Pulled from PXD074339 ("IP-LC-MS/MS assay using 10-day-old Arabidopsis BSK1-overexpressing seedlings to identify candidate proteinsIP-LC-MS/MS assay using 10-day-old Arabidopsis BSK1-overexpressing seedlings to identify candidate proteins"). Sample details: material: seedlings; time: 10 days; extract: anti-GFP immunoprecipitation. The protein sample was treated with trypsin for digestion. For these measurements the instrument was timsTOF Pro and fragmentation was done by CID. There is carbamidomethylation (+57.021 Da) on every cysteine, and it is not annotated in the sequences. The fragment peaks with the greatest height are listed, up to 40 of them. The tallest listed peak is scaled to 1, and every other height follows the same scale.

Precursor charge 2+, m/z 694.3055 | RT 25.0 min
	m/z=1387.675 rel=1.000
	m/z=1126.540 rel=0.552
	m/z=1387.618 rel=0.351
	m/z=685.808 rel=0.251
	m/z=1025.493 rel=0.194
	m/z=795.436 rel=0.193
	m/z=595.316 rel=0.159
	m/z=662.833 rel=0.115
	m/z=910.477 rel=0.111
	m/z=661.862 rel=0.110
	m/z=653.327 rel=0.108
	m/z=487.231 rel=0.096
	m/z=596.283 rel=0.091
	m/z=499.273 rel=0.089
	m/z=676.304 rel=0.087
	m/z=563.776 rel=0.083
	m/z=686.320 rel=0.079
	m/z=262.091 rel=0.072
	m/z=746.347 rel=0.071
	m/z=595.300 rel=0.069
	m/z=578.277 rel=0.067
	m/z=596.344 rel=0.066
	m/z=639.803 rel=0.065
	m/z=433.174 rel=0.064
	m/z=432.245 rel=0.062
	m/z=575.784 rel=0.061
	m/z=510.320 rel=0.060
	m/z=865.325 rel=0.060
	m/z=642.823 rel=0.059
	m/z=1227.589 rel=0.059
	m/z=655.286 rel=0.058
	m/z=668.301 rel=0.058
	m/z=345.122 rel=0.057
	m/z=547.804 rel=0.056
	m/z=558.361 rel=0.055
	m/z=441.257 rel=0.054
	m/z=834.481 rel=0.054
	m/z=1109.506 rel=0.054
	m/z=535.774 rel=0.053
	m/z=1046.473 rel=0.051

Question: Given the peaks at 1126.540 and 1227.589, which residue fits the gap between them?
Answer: The peaks are 101.049 apart, matching threonine (T) with residue mass 101.048.

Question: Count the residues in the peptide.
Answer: 12 residues.

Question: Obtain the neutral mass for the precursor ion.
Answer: That works out to 1386.596 Da: (m/z − 1.00728) × 2.

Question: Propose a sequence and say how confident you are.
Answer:
#1 CTTDDTVYDAVK - very strong

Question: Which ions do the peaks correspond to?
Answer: 1126.540 (y10) | 1387.618 (p) | 685.808 (p-NH3++) | 1025.493 (y9) | 795.436 (y7) | 595.316 (y5) | 563.776 (y10++) | 262.091 (b2) | 1227.589 (y11) | 1109.506 (y10-NH3)

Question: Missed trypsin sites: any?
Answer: None present.

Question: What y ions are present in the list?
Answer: y5, y7, y9, y10 and y11.

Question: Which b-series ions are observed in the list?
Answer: b2.

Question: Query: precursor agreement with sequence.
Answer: Theory gives m/z 694.3059; the error is then -0.6 ppm.